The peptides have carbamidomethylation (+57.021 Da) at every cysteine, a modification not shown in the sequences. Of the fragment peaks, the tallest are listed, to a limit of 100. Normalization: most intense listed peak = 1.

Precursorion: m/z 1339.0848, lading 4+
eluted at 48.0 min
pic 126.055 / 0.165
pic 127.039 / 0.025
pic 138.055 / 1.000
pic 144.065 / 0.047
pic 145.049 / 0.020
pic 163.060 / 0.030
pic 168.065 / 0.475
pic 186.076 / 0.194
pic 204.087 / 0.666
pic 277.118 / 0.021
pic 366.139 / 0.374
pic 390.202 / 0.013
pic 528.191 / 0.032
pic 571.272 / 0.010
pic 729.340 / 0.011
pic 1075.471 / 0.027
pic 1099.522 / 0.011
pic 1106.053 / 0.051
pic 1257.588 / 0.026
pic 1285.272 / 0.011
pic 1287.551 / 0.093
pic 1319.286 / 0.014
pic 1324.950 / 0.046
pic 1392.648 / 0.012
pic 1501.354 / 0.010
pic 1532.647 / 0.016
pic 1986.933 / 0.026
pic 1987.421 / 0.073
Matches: {"FELLGCELHGCSEPLGLKN[Glycan:HexNAc3Hex6]NTIPDSQMSASSSYK selected as M+2": "fairly high, 90%"}
Calculated mass: 5350.2984 Da
Backbone bonds with an ion: 8 of 33
Measured neutral mass: 5352.310 Da (M+2 peak)
Stretches of unproven order: F1-E2, L4-H9, G10-E13, P14-I22, P23-D24, S25-M27, S28-A29, S30-K34
Labelled peaks:
138.055 → ox HexNAc fragment
144.065 → ox HexNAc fragment
168.065 → ox HexNAc-2H2O
186.076 → ox HexNAc-H2O
204.087 → ox HexNAc
277.118 → b2
366.139 → ox HexHexNAc
390.202 → b3
528.191 → ox Hex2HexNAc
571.272 → y5
729.340 → y7
1075.471 → y10
1099.522 → b9
1287.551 → y12
1324.950 → Y1^3
1392.648 → Y2^3
1532.647 → b13
1986.933 → Y1^2
1987.421 → Y1^2 13C

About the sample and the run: Sampled organism(s): Mus musculus. Sample details: treatment: pulsed SILAC heavy lysine diet. The proteins had been digested by trypsin. Fragmentation was carried out by HCD.